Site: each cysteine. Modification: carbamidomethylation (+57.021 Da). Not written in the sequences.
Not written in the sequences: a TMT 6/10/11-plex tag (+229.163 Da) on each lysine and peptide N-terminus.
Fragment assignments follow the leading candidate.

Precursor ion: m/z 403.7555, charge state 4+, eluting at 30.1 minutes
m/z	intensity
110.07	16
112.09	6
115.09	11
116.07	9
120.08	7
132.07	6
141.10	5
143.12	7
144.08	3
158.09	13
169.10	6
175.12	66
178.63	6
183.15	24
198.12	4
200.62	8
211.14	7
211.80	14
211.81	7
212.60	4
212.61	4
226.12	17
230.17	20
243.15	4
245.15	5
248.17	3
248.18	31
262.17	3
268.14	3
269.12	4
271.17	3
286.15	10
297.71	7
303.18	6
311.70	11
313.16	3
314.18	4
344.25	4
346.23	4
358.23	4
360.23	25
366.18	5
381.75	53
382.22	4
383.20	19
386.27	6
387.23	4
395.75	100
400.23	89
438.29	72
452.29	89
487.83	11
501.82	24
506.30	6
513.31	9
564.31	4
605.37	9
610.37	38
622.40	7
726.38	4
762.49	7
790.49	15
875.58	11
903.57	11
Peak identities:
175.12  y1 +R
303.18  y2 +Q
400.23  y3 +P
200.62  y3^2
513.31  y4 +L
610.37  y5 +P
386.27  b1 +R
262.17  b2^2 +H
622.40  b3 +V
311.70  b3^2
360.23  b4^2 +P
790.49  b5 +A
395.75  b5^2
903.57  b6 +L
452.29  b6^2
501.82  b7^2 +V
158.09  y1-NH3
286.15  y2-NH3
382.22  y3-H2O
383.20  y3-NH3
506.30  b2-NH3
605.37  b3-NH3
387.23  b5-NH3^2
762.49  a5
875.58  a6
141.10  PA-CO internal
169.10  PA internal
183.15  PL-CO internal
198.12  PQ-CO internal
211.14  PL internal
226.12  PQ internal
110.07  immonium H
112.09  immonium R-NH3
230.17  whole tag
Ranking: {"RHVPALVPLPQR": "99%"}
PTMs: only the fixed ones
Molecular formula: C71[13C]4H127N22[15N]O16
Explained intensity: 69%
Bonds covered: 11 of 11
From protein: DUF4335 domain-containing protein (Synpcc7942_2456, Q31KD3)
Residues: 144-155
Species: Synechococcus elongatus
Precursor neutral mass: 1610.993 Da
Order taken from the database: none

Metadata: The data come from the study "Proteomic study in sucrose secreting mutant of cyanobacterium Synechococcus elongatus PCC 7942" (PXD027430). The sample under study is from Synechococcus elongatus PCC 7942 = FACHB-805. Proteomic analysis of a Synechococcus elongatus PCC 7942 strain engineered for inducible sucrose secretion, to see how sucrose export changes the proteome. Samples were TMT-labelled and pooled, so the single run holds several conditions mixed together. Sample conditions: strain: PCC 7942. The peptides come from proteins digested with trypsin. Instrument | Q Exactive HF.